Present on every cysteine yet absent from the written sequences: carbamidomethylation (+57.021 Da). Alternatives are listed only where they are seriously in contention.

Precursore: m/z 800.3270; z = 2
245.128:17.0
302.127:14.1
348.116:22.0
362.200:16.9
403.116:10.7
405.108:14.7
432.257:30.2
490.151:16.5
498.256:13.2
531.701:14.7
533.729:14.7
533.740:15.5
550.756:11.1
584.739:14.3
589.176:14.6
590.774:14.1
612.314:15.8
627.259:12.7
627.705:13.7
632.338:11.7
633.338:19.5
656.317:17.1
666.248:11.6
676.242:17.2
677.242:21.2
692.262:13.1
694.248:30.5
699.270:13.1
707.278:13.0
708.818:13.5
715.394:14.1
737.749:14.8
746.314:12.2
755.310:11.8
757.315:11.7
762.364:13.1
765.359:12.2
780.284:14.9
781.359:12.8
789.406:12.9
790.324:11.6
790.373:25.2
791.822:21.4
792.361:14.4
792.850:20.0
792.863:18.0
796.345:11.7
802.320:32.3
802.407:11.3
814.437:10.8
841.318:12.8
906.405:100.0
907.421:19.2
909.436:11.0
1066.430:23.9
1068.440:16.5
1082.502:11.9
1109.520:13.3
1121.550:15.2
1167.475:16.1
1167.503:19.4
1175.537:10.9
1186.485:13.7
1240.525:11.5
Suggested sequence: SVDMTCGGCAEAVSR
Certainty: 0.99
Modified residues: only the fixed ones
Chemical formula: C60H102N20O25S3
Monoisotopic mass: 1598.6487 Da
Precursor error: -5.8 ppm
Matched intensity: 30%
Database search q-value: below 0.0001
From protein: Copper transport protein ATOX1 (ATOX1, O00244)
Protein positions: 7-21
Species: Homo sapiens
Specificity: one end was not made by the enzyme
Stretches of unproven order: S1-V2, A10-E11, A12-R15
Annotation:
245.128  y2-NH3+
302.127  b3+
432.257  y4+
533.729  y10++
632.338  y6+
676.242  b6-H2O+
694.248  b6+
707.278  y13++
791.822  precursor-NH3++
792.361  y7+
906.405  y9+
1066.430  y10+
1167.475  y11+

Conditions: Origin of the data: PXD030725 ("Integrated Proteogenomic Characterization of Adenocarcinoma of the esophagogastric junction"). Organism: Homo sapiens. Conditions of this sample: material: esophagogastric junction tissue. Proteins were subjected to digestion with trypsin. The instrument in this experiment was autoflex.